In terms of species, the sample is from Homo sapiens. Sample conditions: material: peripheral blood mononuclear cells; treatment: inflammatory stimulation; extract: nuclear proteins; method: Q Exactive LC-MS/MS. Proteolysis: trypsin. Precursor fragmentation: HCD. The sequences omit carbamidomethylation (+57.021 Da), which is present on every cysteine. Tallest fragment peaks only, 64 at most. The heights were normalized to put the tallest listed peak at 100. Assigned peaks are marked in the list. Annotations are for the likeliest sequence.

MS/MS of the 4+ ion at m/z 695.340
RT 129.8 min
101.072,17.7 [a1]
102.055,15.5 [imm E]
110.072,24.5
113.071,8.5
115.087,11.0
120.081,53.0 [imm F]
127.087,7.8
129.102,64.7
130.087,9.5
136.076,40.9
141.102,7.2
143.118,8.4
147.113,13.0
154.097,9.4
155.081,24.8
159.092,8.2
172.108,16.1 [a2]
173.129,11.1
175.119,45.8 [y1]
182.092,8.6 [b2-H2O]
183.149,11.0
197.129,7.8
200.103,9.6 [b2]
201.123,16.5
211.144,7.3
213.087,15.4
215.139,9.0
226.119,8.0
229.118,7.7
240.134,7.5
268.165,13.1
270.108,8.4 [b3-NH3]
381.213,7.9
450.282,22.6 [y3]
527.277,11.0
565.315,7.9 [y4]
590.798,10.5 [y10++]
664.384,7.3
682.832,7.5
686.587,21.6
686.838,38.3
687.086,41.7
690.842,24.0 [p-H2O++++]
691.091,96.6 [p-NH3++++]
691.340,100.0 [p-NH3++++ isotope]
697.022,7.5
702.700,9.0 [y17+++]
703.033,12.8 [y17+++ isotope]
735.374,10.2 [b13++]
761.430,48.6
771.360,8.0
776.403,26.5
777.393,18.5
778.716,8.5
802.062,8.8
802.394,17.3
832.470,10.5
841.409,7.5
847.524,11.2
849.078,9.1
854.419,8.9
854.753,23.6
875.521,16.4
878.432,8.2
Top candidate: QASAAEDRIRELEEAMAGERDKFR - 0.90
Chemical formula: C114H188N38O41S; Calculated monoisotopic mass: 2777.3515 Da; Intensity explained: 39%; Bond coverage: 7 of 23; Neutral mass: 2777.331 Da; Residues the ladder does not order: Q1-A2, S3-D7, R8-E13, A15-R20, K22-F23